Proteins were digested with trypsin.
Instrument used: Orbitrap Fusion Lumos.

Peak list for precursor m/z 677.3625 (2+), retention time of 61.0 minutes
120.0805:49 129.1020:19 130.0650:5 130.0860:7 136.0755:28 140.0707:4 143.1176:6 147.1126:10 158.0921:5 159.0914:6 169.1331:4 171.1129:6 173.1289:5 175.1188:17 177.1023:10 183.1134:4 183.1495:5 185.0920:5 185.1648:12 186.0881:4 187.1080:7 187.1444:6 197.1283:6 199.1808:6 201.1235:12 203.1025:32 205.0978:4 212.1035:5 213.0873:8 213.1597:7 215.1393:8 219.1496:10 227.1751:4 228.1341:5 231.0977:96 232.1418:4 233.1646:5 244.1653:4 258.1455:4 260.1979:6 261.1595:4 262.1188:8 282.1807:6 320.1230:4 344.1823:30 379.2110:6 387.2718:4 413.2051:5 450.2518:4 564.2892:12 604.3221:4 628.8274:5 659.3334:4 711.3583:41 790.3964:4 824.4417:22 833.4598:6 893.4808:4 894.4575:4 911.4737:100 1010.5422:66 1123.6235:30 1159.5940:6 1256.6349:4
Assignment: TEIVSLFNAFGR
Confidence: firm
Other candidates: none found
Modified residues: none
Observed mass: 1352.710 Da
Residues the ladder does not order: T1-E2, N8-A9
Matched peaks: 175.1188 [y1 +R]; 232.1418 [y2 +G]; 379.2110 [y3 +F]; 564.2892 [y5 +NA]; 711.3583 [y6 +F]; 824.4417 [y7 +L]; 911.4737 [y8 +S]; 1010.5422 [y9 +V]; 1123.6235 [y10 +I]; 231.0977 [b2 +TE]; 344.1823 [b3 +I]; 158.0921 [y1-NH3]; 213.0873 [b2-H2O]; 203.1025 [a2]; 173.1289 [internal-SL-CO]; 177.1023 [internal-FG-CO]; 183.1134 [internal-SL-H2O]; 185.1648 [internal-IV-CO]; 186.0881 [internal-NA]; 187.1080 [internal-VS]; 201.1235 [internal-SL]; 205.0978 [internal-FG]; 213.1597 [internal-IV]; 233.1646 [internal-LF-CO]; 261.1595 [internal-LF]; 262.1188 [internal-FN]; 120.0805 [imm. F]